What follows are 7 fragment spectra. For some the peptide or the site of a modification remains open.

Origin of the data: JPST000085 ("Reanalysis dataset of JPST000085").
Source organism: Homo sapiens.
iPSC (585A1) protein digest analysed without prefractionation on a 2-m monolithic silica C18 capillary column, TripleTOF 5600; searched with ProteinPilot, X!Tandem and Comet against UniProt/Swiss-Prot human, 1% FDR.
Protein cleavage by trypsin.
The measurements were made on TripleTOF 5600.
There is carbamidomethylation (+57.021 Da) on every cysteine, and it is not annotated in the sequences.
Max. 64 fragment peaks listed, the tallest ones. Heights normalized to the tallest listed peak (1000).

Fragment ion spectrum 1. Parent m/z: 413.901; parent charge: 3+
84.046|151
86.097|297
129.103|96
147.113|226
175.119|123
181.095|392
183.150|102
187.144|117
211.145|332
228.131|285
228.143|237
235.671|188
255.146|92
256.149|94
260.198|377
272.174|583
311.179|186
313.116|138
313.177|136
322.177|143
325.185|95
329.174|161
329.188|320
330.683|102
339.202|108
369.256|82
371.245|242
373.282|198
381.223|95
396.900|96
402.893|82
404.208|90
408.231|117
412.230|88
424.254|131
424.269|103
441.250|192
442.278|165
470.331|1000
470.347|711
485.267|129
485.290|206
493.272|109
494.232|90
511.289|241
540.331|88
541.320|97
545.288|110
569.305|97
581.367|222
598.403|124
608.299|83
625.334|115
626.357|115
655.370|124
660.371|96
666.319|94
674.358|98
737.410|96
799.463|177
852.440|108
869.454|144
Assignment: INAENEVPILK
Assignment confidence: 0.50
Runners-up: other (prob. 0.50)
Annotated peaks: imm. E-H2O = 84.05; imm. L/I = 86.10; y1-H2O = 129.10; y1 = 147.11; y3++ = 187.14; b2 = 228.13; y4++ = 235.67; y2 = 260.20; y3 = 373.28; precursor-NH3+++ = 408.23; y4 = 470.33

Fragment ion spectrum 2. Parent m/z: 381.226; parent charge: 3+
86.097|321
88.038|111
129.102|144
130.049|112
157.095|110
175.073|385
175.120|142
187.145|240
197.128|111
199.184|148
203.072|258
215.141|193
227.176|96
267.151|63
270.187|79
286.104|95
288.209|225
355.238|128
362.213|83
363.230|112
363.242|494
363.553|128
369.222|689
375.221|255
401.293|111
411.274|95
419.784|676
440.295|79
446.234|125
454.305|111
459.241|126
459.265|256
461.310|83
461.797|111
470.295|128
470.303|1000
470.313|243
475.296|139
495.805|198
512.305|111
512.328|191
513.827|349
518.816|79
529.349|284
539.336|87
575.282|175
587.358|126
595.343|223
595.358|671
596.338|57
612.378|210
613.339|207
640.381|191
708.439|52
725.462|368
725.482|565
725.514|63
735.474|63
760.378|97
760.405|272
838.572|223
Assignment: no reliable match

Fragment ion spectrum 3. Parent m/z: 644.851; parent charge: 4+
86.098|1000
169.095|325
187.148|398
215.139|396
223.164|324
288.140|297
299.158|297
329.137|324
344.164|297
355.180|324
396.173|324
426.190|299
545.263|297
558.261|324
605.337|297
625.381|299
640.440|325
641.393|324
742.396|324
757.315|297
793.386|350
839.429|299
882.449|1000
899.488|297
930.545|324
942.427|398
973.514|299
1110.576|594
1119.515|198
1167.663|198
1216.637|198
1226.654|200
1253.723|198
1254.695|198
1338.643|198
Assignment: unknown

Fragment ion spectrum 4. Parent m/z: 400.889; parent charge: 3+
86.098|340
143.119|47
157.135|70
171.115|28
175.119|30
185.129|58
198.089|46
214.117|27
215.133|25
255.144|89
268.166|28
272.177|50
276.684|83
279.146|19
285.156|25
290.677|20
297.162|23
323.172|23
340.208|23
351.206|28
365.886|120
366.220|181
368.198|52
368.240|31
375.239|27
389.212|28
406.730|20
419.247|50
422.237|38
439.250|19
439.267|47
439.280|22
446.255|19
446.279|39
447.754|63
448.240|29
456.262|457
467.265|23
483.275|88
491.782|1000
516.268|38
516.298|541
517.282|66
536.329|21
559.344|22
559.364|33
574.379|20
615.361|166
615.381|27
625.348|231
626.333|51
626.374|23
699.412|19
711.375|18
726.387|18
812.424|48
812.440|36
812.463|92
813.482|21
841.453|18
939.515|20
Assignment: unknown

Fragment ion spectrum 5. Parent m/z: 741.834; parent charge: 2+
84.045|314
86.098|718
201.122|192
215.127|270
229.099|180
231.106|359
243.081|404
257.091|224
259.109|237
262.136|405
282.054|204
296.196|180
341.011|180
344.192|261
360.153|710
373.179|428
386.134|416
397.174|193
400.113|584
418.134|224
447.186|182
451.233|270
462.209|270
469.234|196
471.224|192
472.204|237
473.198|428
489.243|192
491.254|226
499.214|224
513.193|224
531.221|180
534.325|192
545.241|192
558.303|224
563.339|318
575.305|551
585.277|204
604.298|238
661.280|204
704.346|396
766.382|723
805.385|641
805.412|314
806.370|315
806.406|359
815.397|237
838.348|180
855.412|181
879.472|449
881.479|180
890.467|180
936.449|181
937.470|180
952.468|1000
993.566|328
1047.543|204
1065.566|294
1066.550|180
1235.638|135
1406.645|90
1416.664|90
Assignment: none found

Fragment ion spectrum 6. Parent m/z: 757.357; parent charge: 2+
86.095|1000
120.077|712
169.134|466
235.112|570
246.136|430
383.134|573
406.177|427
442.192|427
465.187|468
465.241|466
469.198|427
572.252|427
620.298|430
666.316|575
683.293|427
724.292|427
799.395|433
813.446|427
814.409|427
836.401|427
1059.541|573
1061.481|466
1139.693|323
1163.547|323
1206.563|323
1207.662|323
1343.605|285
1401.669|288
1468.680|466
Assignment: no reliable match

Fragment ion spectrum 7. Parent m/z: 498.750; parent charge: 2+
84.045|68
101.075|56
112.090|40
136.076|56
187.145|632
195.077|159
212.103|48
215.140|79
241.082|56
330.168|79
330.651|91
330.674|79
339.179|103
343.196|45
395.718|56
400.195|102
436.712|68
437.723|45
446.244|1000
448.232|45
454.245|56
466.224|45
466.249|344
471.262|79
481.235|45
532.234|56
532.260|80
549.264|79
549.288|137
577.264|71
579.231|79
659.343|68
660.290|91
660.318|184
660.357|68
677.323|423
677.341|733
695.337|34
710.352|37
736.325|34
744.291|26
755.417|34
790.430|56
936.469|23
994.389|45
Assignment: unknown